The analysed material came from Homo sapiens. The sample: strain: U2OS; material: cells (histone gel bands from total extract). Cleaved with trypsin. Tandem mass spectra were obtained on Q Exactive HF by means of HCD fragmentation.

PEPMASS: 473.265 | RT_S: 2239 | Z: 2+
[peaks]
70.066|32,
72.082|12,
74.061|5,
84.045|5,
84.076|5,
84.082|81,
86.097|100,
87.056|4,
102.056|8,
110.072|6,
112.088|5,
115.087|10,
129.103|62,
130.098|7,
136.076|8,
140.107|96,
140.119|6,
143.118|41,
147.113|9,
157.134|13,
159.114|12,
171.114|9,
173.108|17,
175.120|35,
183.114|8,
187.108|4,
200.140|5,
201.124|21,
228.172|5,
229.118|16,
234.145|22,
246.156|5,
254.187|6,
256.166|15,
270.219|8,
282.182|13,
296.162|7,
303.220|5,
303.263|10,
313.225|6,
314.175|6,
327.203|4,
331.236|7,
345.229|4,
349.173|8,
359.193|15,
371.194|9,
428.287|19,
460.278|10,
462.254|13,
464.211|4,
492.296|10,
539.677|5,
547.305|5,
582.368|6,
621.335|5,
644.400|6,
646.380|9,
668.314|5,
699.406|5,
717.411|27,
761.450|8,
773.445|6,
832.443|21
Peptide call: LDAK(+56.03)IDSK
How sure: very likely
Other possibilities: none found
PTMs: propionylation on K4 | Formula: C41H72N10O15 | Explained intensity: 42% | Bonds covered: 7 of 7 | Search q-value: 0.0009 | Source protein: Eukaryotic translation initiation factor 3 subunit E (EIF3E, P60228) | Location: 380-387 | Order taken from the database: none
Matched peaks: 84.08 is imm. K-NH3; 86.10 is imm. L/I; 129.10 is y1-H2O; 147.11 is y1; 201.12 is a2; 229.12 is b2; 234.15 is y2; 349.17 is y3; 371.19 is int(DAK(+56.03)); 462.25 is y4; 646.38 is y5; 699.41 is y6-H2O; 717.41 is y6; 832.44 is y7